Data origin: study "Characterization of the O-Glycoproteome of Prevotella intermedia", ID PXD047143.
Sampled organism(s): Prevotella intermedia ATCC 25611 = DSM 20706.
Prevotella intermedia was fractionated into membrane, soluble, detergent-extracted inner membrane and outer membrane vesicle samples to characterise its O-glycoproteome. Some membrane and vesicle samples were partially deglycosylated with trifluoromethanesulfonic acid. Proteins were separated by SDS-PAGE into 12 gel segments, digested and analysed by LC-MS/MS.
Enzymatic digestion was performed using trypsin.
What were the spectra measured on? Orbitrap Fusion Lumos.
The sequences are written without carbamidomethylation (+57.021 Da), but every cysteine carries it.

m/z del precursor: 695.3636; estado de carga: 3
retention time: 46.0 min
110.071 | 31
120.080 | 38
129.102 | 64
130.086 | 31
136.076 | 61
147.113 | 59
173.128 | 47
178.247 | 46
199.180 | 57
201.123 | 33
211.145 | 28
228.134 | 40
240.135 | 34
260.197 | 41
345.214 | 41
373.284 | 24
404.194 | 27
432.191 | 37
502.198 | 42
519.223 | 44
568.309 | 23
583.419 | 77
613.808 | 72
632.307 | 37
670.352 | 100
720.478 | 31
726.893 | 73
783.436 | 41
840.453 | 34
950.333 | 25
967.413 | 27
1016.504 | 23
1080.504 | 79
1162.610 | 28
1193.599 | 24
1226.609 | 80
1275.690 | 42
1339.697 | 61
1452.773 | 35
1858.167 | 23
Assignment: LSGM[+15.9949]NLIIDEM[+15.9949]DHPLIIK, 0.99
Formula: C91H154N22O29S2
Calculated monoisotopic mass: 2083.0693 Da
Precursor error: -0.2 ppm
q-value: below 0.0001
Stretches of unproven order: L1-S2, G3-M4, D9-D12, P14-L15
Annotation: {"imm H": 110.071, "y1-H2O": 129.102, "y1-NH3": 130.086, "y1": 147.113, "a2": 173.128, "b2": 201.123, "int(PL)": 211.145, "int(NL)": 228.134, "b3-H2O": 240.135, "y2": 260.197, "y3": 373.284, "int(GM[+15.9949]NL)": 432.191, "b5-NH3": 502.198, "b5": 519.223, "b6-CH4SO": 568.309, "y5": 583.419, "y10++": 613.808, "b6": 632.307, "y11++": 670.352, "y6": 720.478, "y12++": 726.893, "y13++": 783.436, "y14++": 840.453, "y10-CH4SO": 1162.610, "y10": 1226.609, "y11-CH4SO": 1275.690, "y11": 1339.697, "y12": 1452.773}